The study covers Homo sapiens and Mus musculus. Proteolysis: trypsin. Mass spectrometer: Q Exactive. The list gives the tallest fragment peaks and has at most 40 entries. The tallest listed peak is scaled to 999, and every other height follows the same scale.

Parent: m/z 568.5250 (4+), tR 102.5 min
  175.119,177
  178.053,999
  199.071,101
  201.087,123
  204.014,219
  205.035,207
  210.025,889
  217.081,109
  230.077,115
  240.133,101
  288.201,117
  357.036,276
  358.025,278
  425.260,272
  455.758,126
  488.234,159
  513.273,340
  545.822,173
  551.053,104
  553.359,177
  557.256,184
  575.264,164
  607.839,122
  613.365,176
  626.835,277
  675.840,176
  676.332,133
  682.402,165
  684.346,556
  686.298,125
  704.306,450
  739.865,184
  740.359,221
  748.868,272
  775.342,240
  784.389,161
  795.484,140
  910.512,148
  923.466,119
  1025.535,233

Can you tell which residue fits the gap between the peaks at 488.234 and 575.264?
Between the peaks lies a gap of 87.030, matching serine (S), for which the residue mass is 87.032.

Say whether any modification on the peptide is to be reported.
No, nothing to report.

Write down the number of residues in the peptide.
It has 19 residues.

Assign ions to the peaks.
y1+ +R = 175.119 | y2+ +L = 288.201 | y3+ +H = 425.260 | y4+ +K = 553.359 | y5+ +E = 682.402 | y6+ +L = 795.484 | y7+ +D = 910.512 | y7++ = 455.758 | y8+ +D = 1025.535 | y8++ = 513.273 | y10++ +NL = 626.835 | y11++ +D = 684.346 | y12++ +E = 748.868 | y13++ +A = 784.389 | b4+ = 488.234 | b5+ +S = 575.264 | b6+ +E = 704.306 | b7+ +A = 775.342 | y11-NH3++ = 675.840 | y12-H2O++ = 739.865 | y12-NH3++ = 740.359 | b2-H2O+ = 240.133 | b5-H2O+ = 557.256 | b6-H2O+ = 686.298 | ES-H2O internal = 199.071 | EA internal = 201.087 | ES internal = 217.081 | DN internal = 230.077

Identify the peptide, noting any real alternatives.
KETESEAEDNLDDLEKHLR
Confidence: near certain, 99%

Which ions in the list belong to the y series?
y1, y2, y3, y4, y5, y6, y7, y8, y10, y11, y12 and y13.

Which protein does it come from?
Serine/arginine repetitive matrix protein 1 (SRRM1, Q8IYB3, Homo sapiens), residues 870 to 888.

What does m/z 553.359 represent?
You are looking at y4+ at m/z 553.359, which corresponds to the last 4 residues (KHLR), charge 1+.